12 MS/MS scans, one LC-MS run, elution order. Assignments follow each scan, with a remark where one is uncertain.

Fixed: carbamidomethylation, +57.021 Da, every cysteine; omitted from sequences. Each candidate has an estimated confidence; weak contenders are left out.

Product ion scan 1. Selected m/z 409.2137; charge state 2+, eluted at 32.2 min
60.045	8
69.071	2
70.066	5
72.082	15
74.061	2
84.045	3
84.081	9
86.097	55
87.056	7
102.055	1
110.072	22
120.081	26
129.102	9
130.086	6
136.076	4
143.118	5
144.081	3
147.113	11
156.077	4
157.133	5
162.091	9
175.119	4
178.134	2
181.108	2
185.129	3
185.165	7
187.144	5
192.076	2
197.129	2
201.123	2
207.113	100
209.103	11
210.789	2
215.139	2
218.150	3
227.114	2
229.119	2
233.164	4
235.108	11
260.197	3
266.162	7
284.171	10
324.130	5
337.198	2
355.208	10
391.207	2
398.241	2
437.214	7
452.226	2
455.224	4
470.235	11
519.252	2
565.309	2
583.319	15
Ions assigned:
147.113 → y1
284.171 → y2
355.208 → y3
470.235 → y4
583.319 → y5
235.108 → b2
129.102 → y1-H2O
130.086 → y1-NH3
266.162 → y2-H2O
337.198 → y3-H2O
452.226 → y4-H2O
565.309 → y5-H2O
60.045 → a1
207.113 → a2
181.108 → internal AH-CO
201.123 → internal LD-CO
209.103 → internal AH
229.119 → internal LD
324.130 → internal DAH
437.214 → internal LDAH
84.081 → imm. K-NH3
86.097 → imm. L/I
110.072 → imm. H
120.081 → imm. F
Match: SFLDAHK - fairly confident
PTMs: none; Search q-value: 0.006

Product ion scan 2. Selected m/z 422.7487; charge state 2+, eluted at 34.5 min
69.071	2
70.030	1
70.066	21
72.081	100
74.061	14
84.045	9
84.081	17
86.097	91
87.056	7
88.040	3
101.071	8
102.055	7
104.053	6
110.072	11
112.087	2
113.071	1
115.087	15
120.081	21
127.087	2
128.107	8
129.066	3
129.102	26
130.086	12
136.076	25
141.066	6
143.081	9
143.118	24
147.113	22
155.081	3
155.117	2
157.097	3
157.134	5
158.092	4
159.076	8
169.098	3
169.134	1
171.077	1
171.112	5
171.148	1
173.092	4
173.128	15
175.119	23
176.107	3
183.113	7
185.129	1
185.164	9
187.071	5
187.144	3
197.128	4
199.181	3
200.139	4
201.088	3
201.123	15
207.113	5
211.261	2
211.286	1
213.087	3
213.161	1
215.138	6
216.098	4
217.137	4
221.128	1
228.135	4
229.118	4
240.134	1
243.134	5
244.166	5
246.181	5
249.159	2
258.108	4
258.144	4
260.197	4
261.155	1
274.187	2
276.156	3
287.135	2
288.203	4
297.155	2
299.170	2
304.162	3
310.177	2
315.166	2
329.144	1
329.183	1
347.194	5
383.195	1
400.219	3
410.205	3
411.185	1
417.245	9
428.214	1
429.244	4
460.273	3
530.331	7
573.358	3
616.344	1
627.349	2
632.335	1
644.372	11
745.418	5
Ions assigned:
175.119 → y1
304.162 → y2
417.245 → y3
530.331 → y4
644.372 → y6
745.418 → y7
201.123 → b2
258.144 → b3
315.166 → b4
158.092 → y1-NH3
287.135 → y2-NH3
400.219 → y3-NH3
627.349 → y6-NH3
183.113 → b2-H2O
240.134 → b3-H2O
297.155 → b4-H2O
173.128 → a2
141.066 → internal TG-H2O
143.118 → internal GL-CO
159.076 → internal TG
171.112 → internal GL
215.138 → internal LE-CO
216.098 → internal TGG
228.135 → internal GGL
243.134 → internal LE
329.183 → internal TGGL
72.081 → imm. V
74.061 → imm. T
84.045 → imm. E-H2O
86.097 → imm. L/I
102.055 → imm. E
112.087 → imm. R-NH3
Match: VTGGLLER - fairly confident
PTMs: none; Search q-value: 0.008

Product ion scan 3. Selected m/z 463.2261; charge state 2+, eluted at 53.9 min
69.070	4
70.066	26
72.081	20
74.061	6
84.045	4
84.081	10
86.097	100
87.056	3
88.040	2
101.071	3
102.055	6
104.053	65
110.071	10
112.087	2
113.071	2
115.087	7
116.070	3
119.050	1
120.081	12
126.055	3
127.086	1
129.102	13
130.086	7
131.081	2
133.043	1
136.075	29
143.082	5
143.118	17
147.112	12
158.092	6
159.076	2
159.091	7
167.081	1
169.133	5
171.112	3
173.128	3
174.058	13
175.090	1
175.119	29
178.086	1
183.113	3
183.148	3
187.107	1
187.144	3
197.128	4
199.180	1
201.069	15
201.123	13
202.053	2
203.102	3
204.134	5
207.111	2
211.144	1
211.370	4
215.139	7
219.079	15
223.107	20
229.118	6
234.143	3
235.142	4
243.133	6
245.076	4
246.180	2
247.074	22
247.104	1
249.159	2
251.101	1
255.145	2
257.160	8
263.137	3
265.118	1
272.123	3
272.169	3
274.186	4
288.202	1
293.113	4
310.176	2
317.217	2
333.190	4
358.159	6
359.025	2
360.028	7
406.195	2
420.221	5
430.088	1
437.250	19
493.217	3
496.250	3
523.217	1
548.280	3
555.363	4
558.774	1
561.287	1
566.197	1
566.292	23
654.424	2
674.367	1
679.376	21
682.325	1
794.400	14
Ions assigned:
175.119 → y1
274.186 → y2
437.250 → y3
566.292 → y4
679.376 → y5
794.400 → y6
247.074 → b2
158.092 → y1-NH3
257.160 → y2-NH3
420.221 → y3-NH3
548.280 → y4-H2O
219.079 → a2
201.123 → internal DI-CO
215.139 → internal IE-CO
229.118 → internal DI
235.142 → internal YV-CO
243.133 → internal IE
263.137 → internal YV
265.118 → internal EY-CO
293.113 → internal EY
358.159 → internal DIE
406.195 → internal IEY
72.081 → imm. V
84.045 → imm. E-H2O
86.097 → imm. L/I
88.040 → imm. D
102.055 → imm. E
104.053 → imm. M
112.087 → imm. R-NH3
136.075 → imm. Y
Match: MDIEYVR - fairly confident
PTMs: none; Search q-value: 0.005

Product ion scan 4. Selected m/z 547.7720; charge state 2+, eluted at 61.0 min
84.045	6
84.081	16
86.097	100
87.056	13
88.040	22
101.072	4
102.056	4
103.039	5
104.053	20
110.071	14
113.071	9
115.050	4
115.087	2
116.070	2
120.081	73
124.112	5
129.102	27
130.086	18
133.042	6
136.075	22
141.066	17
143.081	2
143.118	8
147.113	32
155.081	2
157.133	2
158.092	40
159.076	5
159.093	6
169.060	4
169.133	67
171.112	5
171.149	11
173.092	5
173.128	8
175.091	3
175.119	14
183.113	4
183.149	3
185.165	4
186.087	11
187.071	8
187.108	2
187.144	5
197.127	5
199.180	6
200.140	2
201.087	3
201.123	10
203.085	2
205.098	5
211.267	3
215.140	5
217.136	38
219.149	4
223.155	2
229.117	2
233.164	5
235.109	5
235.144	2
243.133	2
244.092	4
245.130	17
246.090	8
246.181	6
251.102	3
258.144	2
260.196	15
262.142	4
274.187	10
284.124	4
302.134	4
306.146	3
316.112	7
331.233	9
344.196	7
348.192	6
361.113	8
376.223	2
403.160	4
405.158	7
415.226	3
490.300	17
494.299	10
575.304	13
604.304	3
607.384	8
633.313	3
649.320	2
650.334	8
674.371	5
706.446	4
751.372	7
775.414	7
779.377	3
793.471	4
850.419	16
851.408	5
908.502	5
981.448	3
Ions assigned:
147.113 → y1
246.181 → y2
490.300 → y4
650.334 → y5
779.377 → y6
850.419 → y7
981.448 → y8
245.130 → b2
129.102 → y1-H2O
130.086 → y1-NH3
376.223 → y3-NH3
633.313 → y5-NH3
217.136 → a2
344.196 → internal PFV
405.158 → internal CPF
84.045 → imm. E-H2O
84.081 → imm. K-NH3
86.097 → imm. L/I
102.056 → imm. E
104.053 → imm. M
120.081 → imm. F
133.042 → imm. C(cam)
Match: LMAECPFVK - confident
PTMs: only the fixed ones; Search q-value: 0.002

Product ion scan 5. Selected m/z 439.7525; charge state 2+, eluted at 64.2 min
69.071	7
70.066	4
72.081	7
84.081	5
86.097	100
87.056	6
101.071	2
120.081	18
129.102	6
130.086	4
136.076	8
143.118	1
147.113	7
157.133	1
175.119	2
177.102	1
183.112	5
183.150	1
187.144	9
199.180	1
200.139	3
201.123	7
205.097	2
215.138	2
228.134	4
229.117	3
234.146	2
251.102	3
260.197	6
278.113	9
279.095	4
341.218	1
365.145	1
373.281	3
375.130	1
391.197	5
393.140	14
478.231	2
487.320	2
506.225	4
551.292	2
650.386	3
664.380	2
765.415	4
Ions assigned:
147.113 → y1
260.197 → y2
373.281 → y3
487.320 → y4
650.386 → y5
765.415 → y6
229.117 → b2
506.225 → b4
129.102 → y1-H2O
130.086 → y1-NH3
201.123 → a2
478.231 → a4
200.139 → internal NL-CO
228.134 → internal NL
251.102 → internal DY-CO
278.113 → internal YN
279.095 → internal DY
341.218 → internal NLL
391.197 → internal YNL
393.140 → internal DYN
84.081 → imm. K-NH3
86.097 → imm. L/I
87.056 → imm. N
136.076 → imm. Y
Match: IDYNLLK - fairly confident
PTMs: none; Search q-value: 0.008

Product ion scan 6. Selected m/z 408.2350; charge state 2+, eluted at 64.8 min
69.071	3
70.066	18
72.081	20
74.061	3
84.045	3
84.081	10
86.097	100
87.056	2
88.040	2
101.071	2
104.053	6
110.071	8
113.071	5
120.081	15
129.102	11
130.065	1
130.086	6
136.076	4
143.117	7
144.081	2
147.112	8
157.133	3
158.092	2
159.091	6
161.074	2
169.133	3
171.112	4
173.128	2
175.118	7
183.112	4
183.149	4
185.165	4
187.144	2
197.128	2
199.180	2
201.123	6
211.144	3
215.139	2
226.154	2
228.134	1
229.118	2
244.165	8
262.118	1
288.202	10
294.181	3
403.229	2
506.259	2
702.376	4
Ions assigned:
175.118 → y1
288.202 → y2
403.229 → y3
702.376 → y6
171.112 → b2
158.092 → y1-NH3
143.117 → a2
201.123 → internal DL-CO
229.118 → internal DL
84.045 → imm. E-H2O
86.097 → imm. L/I
88.040 → imm. D
Match: LGLEDLR - doubtful; IGLEDLR - doubtful; IGIEDLR - doubtful; LSDGKAPK - doubtful

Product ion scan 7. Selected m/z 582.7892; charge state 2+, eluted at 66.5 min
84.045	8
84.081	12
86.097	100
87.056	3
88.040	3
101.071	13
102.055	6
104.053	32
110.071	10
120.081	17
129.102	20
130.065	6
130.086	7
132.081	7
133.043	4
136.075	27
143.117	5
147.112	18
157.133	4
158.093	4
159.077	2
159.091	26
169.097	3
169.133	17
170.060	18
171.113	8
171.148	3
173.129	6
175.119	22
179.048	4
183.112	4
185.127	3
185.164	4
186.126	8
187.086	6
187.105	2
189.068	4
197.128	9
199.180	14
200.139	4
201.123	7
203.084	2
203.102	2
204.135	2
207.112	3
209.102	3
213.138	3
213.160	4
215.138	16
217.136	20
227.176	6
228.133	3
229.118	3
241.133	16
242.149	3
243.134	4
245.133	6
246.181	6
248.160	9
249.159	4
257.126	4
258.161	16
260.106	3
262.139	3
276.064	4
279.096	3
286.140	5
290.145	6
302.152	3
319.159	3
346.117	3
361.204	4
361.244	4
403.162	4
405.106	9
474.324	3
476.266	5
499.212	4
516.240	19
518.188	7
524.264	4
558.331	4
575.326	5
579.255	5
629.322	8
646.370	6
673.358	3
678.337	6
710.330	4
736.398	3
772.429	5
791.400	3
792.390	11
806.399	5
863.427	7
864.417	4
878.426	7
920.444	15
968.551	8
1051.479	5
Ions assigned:
175.119 → y1
290.145 → y2
516.240 → y4
629.322 → y5
792.390 → y6
863.427 → y7
1051.479 → y9
171.113 → b2
302.152 → b3
158.093 → y1-NH3
499.212 → y4-NH3
143.117 → a2
260.106 → internal GMA
84.045 → imm. E-H2O
86.097 → imm. L/I
88.040 → imm. D
102.055 → imm. E
104.053 → imm. M
136.075 → imm. Y
Match: LGMAYLPEDR - confident
PTMs: none; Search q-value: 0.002

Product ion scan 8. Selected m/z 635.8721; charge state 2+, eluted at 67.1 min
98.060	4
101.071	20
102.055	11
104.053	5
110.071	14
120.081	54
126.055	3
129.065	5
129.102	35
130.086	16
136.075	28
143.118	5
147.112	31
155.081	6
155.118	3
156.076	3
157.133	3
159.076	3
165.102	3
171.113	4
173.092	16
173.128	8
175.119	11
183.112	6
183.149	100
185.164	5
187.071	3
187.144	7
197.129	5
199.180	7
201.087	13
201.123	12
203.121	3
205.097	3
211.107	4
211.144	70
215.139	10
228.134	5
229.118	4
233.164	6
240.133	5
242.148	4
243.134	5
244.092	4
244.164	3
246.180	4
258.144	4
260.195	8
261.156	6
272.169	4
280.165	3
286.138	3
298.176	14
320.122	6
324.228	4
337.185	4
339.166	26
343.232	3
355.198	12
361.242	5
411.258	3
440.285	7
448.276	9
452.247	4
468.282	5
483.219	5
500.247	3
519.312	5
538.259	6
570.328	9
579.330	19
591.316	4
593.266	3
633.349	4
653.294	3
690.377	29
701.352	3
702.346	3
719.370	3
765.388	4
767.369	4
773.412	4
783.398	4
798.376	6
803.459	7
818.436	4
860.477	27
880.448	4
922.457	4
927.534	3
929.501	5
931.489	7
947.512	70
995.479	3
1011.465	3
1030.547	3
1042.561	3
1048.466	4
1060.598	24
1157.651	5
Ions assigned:
147.112 → y1
260.195 → y2
361.242 → y3
448.276 → y4
519.312 → y5
633.349 → y6
1060.598 → y10
1157.651 → y11
579.330 → y11^2+
211.144 → b2
440.285 → b4
129.102 → y1-H2O
130.086 → y1-NH3
343.232 → y3-H2O
570.328 → y11-H2O^2+
183.149 → a2
Match: IPKTTPNASTLK - confident
PTMs: none; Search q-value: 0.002

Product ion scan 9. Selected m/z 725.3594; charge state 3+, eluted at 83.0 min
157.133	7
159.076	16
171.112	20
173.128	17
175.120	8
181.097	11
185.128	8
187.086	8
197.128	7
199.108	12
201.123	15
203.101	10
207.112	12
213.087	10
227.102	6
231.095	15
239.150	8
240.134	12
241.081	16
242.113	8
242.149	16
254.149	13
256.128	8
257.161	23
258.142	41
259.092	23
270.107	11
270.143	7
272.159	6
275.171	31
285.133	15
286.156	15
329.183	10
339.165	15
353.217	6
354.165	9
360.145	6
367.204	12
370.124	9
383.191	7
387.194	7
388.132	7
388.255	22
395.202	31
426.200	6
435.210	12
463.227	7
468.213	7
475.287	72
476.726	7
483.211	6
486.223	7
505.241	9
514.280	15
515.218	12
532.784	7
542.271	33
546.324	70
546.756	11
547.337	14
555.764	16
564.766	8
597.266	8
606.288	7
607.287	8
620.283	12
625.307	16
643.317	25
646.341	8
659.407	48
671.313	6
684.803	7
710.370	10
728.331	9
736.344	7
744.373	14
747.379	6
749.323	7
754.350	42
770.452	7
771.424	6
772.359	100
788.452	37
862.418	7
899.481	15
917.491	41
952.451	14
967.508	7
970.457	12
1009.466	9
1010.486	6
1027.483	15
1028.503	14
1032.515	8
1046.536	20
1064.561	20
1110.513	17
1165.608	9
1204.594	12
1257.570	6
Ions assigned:
275.171 → y2
388.255 → y3
475.287 → y4
546.324 → y5
659.407 → y6
788.452 → y7
917.491 → y8
1046.536 → y9
1204.594 → y11
159.076 → b2
258.142 → b3
395.202 → b4
542.271 → b5
643.317 → b6
772.359 → b7
435.210 → b8^2+
970.457 → b9
1027.483 → b10
564.766 → b11^2+
1257.570 → b12
257.161 → y2-H2O
771.424 → y7-NH3
899.481 → y8-H2O
240.134 → b3-H2O
625.307 → b6-H2O
754.350 → b7-H2O
426.200 → b8-H2O^2+
952.451 → b9-H2O
476.726 → b9-H2O^2+
1009.466 → b10-H2O
505.241 → b10-H2O^2+
1110.513 → b11-H2O
555.764 → b11-H2O^2+
620.283 → b12-H2O^2+
684.803 → b13-H2O^2+
749.323 → b14-H2O^2+
157.133 → internal LA-CO
171.112 → internal PT-CO
173.128 → internal SL-CO
181.097 → internal PT-H2O
185.128 → internal LA
199.108 → internal PT
201.123 → internal SL
203.101 → internal TE-CO
213.087 → internal TE-H2O
227.102 → internal EP
231.095 → internal TE
241.081 → internal EE-H2O
242.149 → internal LQ
254.149 → internal LAS-H2O
256.128 → internal PTG
259.092 → internal EE
272.159 → internal LAS
285.133 → internal HF
329.183 → internal SLQ
370.124 → internal EEE-H2O
388.132 → internal EEE
Match: TGVHFTEPTGTEEELASLQK - confident
PTMs: none; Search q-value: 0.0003

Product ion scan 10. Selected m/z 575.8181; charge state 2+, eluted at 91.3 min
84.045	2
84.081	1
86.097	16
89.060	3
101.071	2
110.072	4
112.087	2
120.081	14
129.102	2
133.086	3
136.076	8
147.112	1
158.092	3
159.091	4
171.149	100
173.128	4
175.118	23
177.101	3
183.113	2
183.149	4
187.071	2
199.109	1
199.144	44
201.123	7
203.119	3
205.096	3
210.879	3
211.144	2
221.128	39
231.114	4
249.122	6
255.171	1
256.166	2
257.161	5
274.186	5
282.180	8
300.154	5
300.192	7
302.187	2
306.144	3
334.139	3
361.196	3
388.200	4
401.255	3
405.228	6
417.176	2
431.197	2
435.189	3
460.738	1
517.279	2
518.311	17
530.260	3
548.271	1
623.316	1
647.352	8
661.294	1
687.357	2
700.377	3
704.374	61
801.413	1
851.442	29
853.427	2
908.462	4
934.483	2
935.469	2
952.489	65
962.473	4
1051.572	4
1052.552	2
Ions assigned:
175.118 → y1
274.186 → y2
405.228 → y3
518.311 → y4
647.352 → y5
704.374 → y6
851.442 → y7
952.489 → y8
199.144 → b2
300.192 → b3
158.092 → y1-NH3
257.161 → y2-NH3
388.200 → y3-NH3
934.483 → y8-H2O
935.469 → y8-NH3
517.279 → y9-H2O^2+
282.180 → b3-H2O
171.149 → a2
173.128 → internal VT-CO
177.101 → internal FG-CO
183.113 → internal VT-H2O
187.071 → internal GE
201.123 → internal VT
203.119 → internal MV-CO
205.096 → internal FG
221.128 → internal TF-CO
231.114 → internal MV
249.122 → internal TF
300.154 → internal GEI
306.144 → internal TFG
334.139 → internal FGE
431.197 → internal GEIM
435.189 → internal TFGE
84.045 → imm. E-H2O
86.097 → imm. L/I
112.087 → imm. R-NH3
120.081 → imm. F
Match: VVTFGEIMVR - confident
PTMs: none; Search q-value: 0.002

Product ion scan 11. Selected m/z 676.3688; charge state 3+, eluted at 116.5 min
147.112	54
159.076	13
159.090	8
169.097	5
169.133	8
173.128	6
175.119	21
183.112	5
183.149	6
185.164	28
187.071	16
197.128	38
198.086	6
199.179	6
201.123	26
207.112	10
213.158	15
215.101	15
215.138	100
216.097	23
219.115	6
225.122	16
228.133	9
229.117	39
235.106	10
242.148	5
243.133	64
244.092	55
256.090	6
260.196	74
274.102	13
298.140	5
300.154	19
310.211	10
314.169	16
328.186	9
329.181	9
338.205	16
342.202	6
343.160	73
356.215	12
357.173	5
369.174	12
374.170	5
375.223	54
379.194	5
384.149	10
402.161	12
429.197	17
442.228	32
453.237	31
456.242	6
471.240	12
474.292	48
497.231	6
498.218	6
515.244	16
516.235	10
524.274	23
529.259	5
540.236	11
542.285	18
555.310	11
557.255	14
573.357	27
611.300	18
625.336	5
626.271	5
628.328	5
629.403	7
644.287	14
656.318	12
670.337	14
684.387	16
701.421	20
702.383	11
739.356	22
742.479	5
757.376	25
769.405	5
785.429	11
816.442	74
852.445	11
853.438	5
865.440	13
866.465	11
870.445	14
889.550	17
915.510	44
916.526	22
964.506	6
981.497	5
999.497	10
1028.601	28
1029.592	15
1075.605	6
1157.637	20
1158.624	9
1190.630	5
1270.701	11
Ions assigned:
147.112 → y1
260.196 → y2
375.223 → y3
474.292 → y4
573.357 → y5
701.421 → y6
816.442 → y7
915.510 → y8
1028.601 → y9
1157.637 → y10
1270.701 → y11
243.133 → b2
356.215 → b3
471.240 → b4
542.285 → b5
757.376 → b7
870.445 → b8
999.497 → b9
684.387 → y6-NH3
342.202 → y6-H2O^2+
225.122 → b2-H2O
338.205 → b3-H2O
453.237 → b4-H2O
524.274 → b5-H2O
611.300 → b6-H2O
739.356 → b7-H2O
852.445 → b8-H2O
853.438 → b8-NH3
981.497 → b9-H2O
215.138 → a2
159.076 → internal AS
185.164 → internal LV-CO
187.071 → internal DA
198.086 → internal SQ-H2O
201.123 → internal ID-CO
213.158 → internal LV
215.101 → internal VD
216.097 → internal SQ
228.133 → internal QV
229.117 → internal ID
242.148 → internal QL
244.092 → internal DQ
256.090 → internal DAS-H2O
274.102 → internal DAS
300.154 → internal IDA
314.169 → internal VVD
328.186 → internal LVD
329.181 → internal SQL
343.160 → internal VDQ
402.161 → internal DASQ
442.228 → internal VDQV
456.242 → internal LVDQ
Match: EIIDASQLELVDQVVDIK - confident
PTMs: none; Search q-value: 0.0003

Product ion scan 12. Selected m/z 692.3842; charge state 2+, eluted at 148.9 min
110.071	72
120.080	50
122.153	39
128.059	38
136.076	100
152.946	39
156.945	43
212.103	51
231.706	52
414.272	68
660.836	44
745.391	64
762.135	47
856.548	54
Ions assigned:
745.391 → y6
212.103 → b2
Match: NPISVKNELVDR - tentative

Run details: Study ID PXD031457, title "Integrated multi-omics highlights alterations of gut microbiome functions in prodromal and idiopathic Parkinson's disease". Fecal proteins reduced (DTT), alkylated (iodoacetamide), SP3 bead clean-up, trypsin digestion, two peptide elution fractions; nanoLC on Acclaim PepMap C18 coupled via TriVersa NanoMate to Q Exactive HF, full MS 350-1550 m/z at 120,000 resolution, label-free. Experimental condition: organism: human gut metagenome; material: feces. Enzymatic digestion was performed using trypsin. The instrument used was Q Exactive HF.